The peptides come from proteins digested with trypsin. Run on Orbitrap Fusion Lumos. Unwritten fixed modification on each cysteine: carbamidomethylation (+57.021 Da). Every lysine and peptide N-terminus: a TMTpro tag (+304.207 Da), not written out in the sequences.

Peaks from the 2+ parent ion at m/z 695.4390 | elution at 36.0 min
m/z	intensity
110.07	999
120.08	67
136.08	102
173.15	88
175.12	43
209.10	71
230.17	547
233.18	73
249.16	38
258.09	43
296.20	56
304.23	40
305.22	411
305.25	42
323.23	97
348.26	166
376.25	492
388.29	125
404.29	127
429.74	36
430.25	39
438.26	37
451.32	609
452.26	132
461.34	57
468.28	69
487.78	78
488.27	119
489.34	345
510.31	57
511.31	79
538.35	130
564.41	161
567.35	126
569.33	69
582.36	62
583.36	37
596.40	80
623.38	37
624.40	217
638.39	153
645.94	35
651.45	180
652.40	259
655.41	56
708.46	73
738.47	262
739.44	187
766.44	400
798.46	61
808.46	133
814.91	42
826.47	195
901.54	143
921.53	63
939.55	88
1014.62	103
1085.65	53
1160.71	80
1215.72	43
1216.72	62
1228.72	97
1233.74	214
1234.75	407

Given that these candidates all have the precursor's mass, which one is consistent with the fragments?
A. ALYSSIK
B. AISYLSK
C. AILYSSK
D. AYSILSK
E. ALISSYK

Result: A, ALYSSIK. Matched b and y ion counts: 12 for A, 9 for B, 7 for C, 7 for D and 6 for E.

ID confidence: near certain
Identified fragments: Imm-Y 136.08 | tag ion 305.22 | a1 348.26 | b1 376.25 | y1 451.32 | a2 461.34 | b2 489.34 | y2 564.41 | a3 624.40 | y3 651.45 | b3 652.40 | y4 738.47 | b4 739.44 | b5-H2O 808.46 | b5 826.47 | y5 901.54 | b6-H2O 921.53 | b6 939.55 | y6 1014.62